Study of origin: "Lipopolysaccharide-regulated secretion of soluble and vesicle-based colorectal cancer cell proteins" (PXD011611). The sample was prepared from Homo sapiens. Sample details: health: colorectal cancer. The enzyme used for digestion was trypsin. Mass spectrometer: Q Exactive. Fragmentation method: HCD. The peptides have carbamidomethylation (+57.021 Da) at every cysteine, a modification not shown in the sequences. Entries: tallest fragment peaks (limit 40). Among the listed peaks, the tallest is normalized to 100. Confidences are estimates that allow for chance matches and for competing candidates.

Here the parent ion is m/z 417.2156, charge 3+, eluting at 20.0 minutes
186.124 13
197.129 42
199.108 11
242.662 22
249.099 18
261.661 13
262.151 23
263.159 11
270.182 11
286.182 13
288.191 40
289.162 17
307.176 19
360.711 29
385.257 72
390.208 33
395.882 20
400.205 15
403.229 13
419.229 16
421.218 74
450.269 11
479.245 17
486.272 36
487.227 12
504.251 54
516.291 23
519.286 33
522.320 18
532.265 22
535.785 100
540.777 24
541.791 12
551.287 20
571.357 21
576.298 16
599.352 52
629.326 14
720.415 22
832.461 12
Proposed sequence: IRESLM[+15.9949]NQSR [99%]
Mods: oxidation on M6 | Chemical formula: C49H88N18O18S | Monoisotopic mass: 1248.6245 Da | Bond coverage: 5 of 9 | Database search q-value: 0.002 | Protein match: COMM domain-containing protein 1 (COMMD1, Q8N668) | Species: Homo sapiens | Precursor neutral mass: 1248.625 Da | Order not fixed by the main ion series: I1-S4, S9-R10
Fragment matches:
262.151  y2
390.208  y3
395.882  prec-CH4SO+++
486.272  b4
487.227  y4-NH3
504.251  y4
571.357  a5
599.352  b5